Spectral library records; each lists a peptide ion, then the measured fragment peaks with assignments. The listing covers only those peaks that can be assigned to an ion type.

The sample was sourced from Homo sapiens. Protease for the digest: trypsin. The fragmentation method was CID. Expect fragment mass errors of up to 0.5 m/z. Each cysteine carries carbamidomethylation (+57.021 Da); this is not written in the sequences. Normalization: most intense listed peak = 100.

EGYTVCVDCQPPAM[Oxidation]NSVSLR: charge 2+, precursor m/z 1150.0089
1925.94 = 2 = b17 13C
1924.99 = 3 = b17
1750.94 = 6 = y15 13C
1749.85 = 9 = y15
1590.97 = 2 = y14 13C
1589.83 = 3 = y14
1491.78 = 9 = y13 13C
1490.87 = 15 = y13
1376.85 = 4 = y12 13C
1375.72 = 9 = y12
1309.54 = 2 = b11
1216.73 = 3 = y11 13C
1215.77 = 5 = y11
1213.56 = 8 = b10 13C
1212.52 = 12 = b10
1194.59 = 11 = b10-H2O
1088.60 = 49 = y10 13C
1087.59 = 100 = y10
1084.41 = 2 = b9
1070.56 = 3 = y10-NH3
1066.37 = 3 = b9-H2O
991.52 = 4 = y9 13C
990.59 = 8 = y9
975.55 = 2 = y17²⁺
925.34 = 2 = b8 13C
924.39 = 3 = b8
822.42 = 5 = y7
792.30 = 3 = b7-H2O 13C
791.37 = 7 = b7-H2O
692.35 = 3 = b6-H2O
675.46 = 7 = y6
561.39 = 2 = y5
532.34 = 4 = b5-H2O
375.25 = 5 = y3
Est. probability: 0.99